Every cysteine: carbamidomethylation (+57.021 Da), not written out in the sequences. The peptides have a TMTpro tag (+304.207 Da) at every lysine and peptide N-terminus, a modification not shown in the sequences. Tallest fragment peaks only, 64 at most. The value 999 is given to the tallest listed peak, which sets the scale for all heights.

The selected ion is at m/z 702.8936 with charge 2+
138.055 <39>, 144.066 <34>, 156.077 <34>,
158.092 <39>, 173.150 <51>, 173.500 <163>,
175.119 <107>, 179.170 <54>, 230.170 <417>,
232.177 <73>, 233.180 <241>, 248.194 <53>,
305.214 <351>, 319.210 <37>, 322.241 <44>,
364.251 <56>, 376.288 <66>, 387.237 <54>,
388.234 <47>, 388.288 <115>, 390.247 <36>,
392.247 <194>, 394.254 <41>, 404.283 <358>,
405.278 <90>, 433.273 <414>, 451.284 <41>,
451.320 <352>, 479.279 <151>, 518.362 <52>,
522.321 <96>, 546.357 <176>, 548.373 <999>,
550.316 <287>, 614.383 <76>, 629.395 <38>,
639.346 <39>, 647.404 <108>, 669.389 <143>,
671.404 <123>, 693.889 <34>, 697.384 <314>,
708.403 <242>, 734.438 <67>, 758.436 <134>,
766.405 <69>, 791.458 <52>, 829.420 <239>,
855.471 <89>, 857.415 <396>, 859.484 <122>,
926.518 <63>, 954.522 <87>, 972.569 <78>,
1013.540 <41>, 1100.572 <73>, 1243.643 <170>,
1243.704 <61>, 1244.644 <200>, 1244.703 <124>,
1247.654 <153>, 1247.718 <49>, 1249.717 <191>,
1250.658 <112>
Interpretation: SSAFCPK (99%)
Modifications: only the fixed ones
Formula: C50[13C]14H103N11[15N]4O17S
Calculated monoisotopic mass: 1403.7728 Da
From protein: Choline transporter-like protein 1 (Slc44a1, Q8VII6)
Residues: 154-160
Organism: Rattus norvegicus
Neutral mass: 1403.773 Da
Residues the ladder does not order: none
Assigned peaks:
tag ion	305.21
a1+	364.25
b1+	392.25
a2+	451.28
y1+	451.32
b2+	479.28
a3+	522.32
y2+	548.37
b3+	550.32
a4+	669.39
p-H2O++	693.89
b4+	697.38
y3+	708.40
a5+	829.42
y4+	855.47
b5+	857.42
y6+	1013.54

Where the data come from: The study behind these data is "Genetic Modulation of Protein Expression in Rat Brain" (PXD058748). organism=Rattus norvegicus. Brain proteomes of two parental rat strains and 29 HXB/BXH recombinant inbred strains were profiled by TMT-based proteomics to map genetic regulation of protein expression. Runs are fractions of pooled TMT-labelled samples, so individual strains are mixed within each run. The sample: material: whole brain. Proteins were proteolysed with trypsin. Mass spectrometer Orbitrap Fusion, fragmentation HCD.